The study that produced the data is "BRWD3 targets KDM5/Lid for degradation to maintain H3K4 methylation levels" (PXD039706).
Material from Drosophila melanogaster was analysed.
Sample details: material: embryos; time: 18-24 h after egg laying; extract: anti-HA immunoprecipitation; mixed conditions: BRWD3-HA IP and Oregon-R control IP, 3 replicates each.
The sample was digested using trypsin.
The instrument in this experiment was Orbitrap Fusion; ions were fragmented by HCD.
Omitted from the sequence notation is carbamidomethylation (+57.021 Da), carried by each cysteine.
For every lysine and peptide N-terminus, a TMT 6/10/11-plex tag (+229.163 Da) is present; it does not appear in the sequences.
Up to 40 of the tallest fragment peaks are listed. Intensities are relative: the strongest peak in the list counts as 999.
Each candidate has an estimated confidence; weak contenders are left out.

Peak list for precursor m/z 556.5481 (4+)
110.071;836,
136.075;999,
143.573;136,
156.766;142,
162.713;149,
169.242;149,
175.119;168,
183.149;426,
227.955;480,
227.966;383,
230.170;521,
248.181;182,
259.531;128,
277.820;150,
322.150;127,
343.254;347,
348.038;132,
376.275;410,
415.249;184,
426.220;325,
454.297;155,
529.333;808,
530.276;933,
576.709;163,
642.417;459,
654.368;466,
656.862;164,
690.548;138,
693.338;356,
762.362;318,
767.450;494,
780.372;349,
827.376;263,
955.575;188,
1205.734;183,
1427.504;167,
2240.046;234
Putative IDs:
1) GQDYSLPIDTHIGIAHTR (0.90)
Modified residues: only the fixed ones
Chemical formula: C95[13C]4H156N27[15N]O30
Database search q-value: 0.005
Protein: glutamine--fructose-6-phosphate transaminase (isomerizing) (Gfat2, Q9VAW3)
Precursor neutral mass: 2222.163 Da
Labelled peaks: 175.12 -> y(1); 654.37 -> y(6); 767.45 -> y(7); 415.25 -> b(2); 530.28 -> b(3); 693.34 -> b(4); 780.37 -> b(5); 656.86 -> y(12)-18(2+); 762.36 -> b(5)-18; 110.07 -> imm. H; 136.08 -> imm. Y; 230.17 -> whole tag